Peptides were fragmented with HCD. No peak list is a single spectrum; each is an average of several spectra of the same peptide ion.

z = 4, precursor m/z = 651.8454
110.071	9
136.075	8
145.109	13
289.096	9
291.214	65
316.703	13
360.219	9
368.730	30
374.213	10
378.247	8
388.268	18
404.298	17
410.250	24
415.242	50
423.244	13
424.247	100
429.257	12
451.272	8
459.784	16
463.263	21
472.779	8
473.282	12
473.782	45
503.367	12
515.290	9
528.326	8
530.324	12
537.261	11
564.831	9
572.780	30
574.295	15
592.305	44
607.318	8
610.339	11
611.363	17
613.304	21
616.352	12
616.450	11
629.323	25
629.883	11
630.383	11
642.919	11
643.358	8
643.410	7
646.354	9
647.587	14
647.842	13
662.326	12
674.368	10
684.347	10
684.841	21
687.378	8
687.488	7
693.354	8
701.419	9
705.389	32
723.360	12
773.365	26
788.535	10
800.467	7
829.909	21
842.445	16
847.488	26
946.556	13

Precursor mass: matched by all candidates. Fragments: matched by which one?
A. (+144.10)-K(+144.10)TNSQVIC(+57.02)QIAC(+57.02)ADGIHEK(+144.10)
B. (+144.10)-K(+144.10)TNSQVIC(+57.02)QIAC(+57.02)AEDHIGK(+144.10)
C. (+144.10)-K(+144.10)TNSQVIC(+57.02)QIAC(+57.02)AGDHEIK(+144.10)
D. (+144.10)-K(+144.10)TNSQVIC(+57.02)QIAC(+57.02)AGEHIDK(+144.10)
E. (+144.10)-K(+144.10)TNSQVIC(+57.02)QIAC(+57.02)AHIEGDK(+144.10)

E, (+144.10)-K(+144.10)TNSQVIC(+57.02)QIAC(+57.02)AHIEGDK(+144.10). Matched b and y ions by option: 17 for A, 17 for B, 18 for C, 17 for D and 20 for E.

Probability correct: 99%
Marked peaks: immonium H at 110.071 | whole tag at 145.109 | internal-C(+57.02)Q at 289.096 | y1 at 291.214 | b3++ at 316.703 | b4++ at 360.219 | b5-H2O++ at 415.242 | b5++ at 424.247 | y3 at 463.263 | b6++ at 473.782 | b7++ at 530.324 | y8++ at 537.261 | y9++ at 572.780 | y4-H2O at 574.295 | y4 at 592.305 | b8++ at 610.339 | y10++ at 629.323 | precursor-NH3++++ at 647.587 | precursor-NH3++++ isotope at 647.842 | b9++ at 674.368 | y11-H2O++ at 684.347 | y11-NH3++ at 684.841 | y5-H2O at 687.378 | y11++ at 693.354 | b4-H2O at 701.419 | y5 at 705.389 | y12++ at 773.365 | y13++ at 829.909 | y6 at 842.445 | b5 at 847.488 | b6 at 946.556